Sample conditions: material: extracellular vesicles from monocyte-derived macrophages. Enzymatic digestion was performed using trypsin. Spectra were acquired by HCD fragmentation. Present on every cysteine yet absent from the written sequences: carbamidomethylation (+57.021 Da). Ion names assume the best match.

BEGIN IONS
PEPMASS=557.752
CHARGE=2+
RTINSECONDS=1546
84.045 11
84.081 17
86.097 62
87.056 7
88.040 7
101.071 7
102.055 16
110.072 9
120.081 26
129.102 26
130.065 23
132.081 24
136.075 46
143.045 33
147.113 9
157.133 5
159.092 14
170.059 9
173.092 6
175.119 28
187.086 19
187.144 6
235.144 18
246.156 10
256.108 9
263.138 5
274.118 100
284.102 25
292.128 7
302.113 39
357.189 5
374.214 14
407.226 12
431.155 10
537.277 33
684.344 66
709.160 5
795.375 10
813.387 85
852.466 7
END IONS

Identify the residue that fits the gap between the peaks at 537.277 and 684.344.
Gap 147.067: phenylalanine (F), residue mass 147.068.

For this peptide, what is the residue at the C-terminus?
R, that is, arginine.

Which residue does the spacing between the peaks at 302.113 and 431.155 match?
That is a gap of 129.042, so it matches glutamate (E) (residue mass 129.043).

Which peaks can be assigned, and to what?
175.12: y(1)
246.16: y(2)
374.21: y(3)
537.28: y(4)
684.34: y(5)
813.39: y(6)
302.11: b(2)
431.16: b(3)
357.19: y(3)-NH3
795.38: y(6)-H2O
284.10: b(2)-H2O
88.04: a(1)
274.12: a(2)
292.13: internal-YQ
84.05: imm E-H2O
101.07: imm Q
102.06: imm E
120.08: imm F
136.08: imm Y
159.09: imm W

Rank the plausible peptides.
DWEFYQAR
Match probability: 0.99
Could also be: none

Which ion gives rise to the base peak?
That's a(2) at m/z 274.118, in other words the first 2 residues (DW), charge 1+, minus CO.